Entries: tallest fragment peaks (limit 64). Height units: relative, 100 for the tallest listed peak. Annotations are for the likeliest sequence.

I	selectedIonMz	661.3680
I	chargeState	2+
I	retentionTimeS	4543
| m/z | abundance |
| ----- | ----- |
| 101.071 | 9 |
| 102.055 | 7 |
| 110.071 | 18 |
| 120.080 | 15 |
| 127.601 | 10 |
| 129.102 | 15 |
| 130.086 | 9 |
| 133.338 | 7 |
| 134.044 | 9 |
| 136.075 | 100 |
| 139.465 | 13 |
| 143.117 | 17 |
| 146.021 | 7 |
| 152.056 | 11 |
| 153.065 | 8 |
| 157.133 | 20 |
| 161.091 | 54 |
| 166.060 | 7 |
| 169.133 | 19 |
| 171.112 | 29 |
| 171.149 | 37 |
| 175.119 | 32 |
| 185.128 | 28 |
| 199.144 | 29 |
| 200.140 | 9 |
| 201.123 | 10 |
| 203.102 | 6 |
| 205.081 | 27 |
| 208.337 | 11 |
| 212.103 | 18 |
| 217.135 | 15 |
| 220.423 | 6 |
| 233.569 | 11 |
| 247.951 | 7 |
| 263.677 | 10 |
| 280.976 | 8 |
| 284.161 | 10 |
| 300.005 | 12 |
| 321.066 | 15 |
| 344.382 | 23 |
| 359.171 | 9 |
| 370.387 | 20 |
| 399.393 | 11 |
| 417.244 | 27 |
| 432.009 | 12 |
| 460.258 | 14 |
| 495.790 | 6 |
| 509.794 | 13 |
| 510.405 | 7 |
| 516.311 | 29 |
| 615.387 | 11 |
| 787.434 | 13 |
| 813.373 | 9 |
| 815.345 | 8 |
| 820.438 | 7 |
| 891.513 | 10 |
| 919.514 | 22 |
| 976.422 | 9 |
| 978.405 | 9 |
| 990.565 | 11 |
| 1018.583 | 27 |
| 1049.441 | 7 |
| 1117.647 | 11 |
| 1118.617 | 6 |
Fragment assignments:
ion	m/z
imm Q	101.07
imm F	120.08
y1	134.04
imm Y	136.08
y2	205.08
b7++	460.26
b8++	509.79
b6	820.44
a7	891.51
b7	919.51
b8	1018.58
b9	1117.65
Sequence: KRPFYQVVVAD
ID confidence: near certain, 99%
Elemental formula: C62H96N16O16
Calculated mass: 1320.7190 Da
Explained intensity: 26%
Bonds covered: 5 of 10
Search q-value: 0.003
Protein match: Small ribosomal subunit protein bS16 (rpsP, P0A7T5)
Protein positions: 13-23
Precursor neutral mass: 1320.721 Da
Residues the ladder does not order: K1-Q6

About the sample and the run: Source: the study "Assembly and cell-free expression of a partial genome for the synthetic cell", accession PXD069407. Sample details: material: cell-free expression reaction (PURE system); time: 16 h at 37 °C; extract: tryptic digest. Protease for the digest: trypsin. Acquisition was done on Q Exactive.